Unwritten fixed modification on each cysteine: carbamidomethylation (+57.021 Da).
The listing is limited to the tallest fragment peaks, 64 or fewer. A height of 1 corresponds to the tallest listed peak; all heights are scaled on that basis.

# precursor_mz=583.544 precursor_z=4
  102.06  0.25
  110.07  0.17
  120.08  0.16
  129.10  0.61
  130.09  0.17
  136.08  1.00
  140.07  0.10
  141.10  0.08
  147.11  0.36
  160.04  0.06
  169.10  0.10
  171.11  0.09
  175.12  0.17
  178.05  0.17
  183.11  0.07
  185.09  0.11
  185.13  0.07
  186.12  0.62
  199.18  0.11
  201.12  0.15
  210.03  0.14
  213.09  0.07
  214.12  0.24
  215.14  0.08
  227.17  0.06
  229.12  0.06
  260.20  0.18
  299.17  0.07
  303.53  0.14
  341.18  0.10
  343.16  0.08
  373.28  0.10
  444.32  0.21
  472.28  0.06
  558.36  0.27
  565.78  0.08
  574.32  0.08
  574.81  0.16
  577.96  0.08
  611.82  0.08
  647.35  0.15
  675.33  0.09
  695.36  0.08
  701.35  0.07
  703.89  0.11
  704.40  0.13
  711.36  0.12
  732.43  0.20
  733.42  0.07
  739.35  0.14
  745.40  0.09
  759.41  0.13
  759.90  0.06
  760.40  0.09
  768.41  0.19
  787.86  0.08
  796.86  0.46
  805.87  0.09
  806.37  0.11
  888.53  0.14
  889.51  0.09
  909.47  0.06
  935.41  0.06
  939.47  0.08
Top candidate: ETGVKVDVETHGGGEDYNALLK [high, 90%]
PTMs: none; Explained intensity: 52%; Residues whose order the peaks leave open: E1-D16
Assigned peaks:
ion	m/z
a1	102.06
imm. H	110.07
y1-H2O	129.10
y1-NH3	130.09
imm. Y	136.08
y1	147.11
internal-AL	185.13
internal-LL-CO	199.18
internal-VE-CO	201.12
b2-H2O	213.09
internal-LL	227.17
internal-VE	229.12
y2	260.20
internal-NAL	299.17
y3	373.28
y4	444.32
y5	558.36
b14-NH3^2	675.33
y6-NH3	704.40
b7-H2O	711.36
b15-H2O^2	739.35
b16-H2O^2	796.86
b16^2	805.87
b16^2 isotope	806.37
b18-H2O^2	935.41

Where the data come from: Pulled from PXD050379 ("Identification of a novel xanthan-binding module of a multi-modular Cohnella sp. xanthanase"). The sample was sourced from Cohnella sp. A xanthan-degrading Cohnella sp. isolate from spoiled food thickener was grown on LB, glucose mineral medium or xanthan mineral medium. Culture supernatant secretomes (three biological replicates per medium) were compared by label-free proteomics to find xanthan-induced enzymes, leading to the xanthanase CspXan9 and its novel CBM66 xanthan-binding module. Recorded for this sample: strain: 56 VKM B-36720; genome: JAZDQE000000000; material: culture supernatant (secretome); extract: in-gel tryptic digest. Protease: trypsin. Instrument used: Q Exactive HF. Fragmentation used: HCD.